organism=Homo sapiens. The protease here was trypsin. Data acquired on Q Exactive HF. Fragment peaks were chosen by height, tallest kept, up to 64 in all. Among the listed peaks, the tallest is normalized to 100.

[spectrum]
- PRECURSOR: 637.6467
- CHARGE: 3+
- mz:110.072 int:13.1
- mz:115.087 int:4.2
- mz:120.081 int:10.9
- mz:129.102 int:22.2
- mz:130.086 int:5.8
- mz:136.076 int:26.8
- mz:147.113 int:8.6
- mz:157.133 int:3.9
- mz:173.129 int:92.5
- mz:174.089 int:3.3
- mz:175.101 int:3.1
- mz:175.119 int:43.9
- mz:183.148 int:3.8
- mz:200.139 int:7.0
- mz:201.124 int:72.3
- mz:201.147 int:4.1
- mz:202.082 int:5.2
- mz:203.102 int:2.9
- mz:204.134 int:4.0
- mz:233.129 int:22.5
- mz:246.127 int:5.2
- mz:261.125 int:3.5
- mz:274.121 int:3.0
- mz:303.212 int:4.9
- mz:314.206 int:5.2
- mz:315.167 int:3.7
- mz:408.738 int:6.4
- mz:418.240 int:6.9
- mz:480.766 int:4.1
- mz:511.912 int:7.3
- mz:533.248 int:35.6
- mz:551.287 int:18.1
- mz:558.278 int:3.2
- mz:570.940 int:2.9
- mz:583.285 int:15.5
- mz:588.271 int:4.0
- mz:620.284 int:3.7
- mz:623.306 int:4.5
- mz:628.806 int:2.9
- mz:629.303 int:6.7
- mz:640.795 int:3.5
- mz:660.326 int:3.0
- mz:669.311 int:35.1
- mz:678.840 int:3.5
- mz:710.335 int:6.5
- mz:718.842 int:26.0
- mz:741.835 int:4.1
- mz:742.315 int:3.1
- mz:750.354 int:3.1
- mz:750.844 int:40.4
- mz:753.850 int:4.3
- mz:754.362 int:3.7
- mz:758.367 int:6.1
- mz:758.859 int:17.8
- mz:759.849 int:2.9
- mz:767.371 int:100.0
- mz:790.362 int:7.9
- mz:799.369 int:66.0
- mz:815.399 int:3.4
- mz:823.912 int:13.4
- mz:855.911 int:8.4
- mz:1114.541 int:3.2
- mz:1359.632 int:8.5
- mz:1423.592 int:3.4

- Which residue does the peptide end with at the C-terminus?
  Arginine, symbol R.

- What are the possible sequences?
    SILPYGDSM(ox)DRIEKDR [confident, 99%]

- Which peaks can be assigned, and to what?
  imm. Y	136.076
a(2)	173.129
y(1)	175.119
b(2)	201.124
int(PY-CO)	233.129
int(PY)	261.125
b(3)	314.206
y(6)^2	408.738
y(3)	418.240
y(13)^3	533.248
y(9)-CH4SO^2	551.287
y(14)^3	570.940
y(9)^2	583.285
y(10)^2	640.795
y(11)^2	669.311
y(12)-CH4SO^2	718.842
y(12)-H2O^2	741.835
y(12)^2	750.844
y(13)-CH4SO^2	767.371
y(13)-H2O^2	790.362
y(13)^2	799.369
b(8)-H2O	815.399
y(14)-CH4SO^2	823.912
y(14)^2	855.911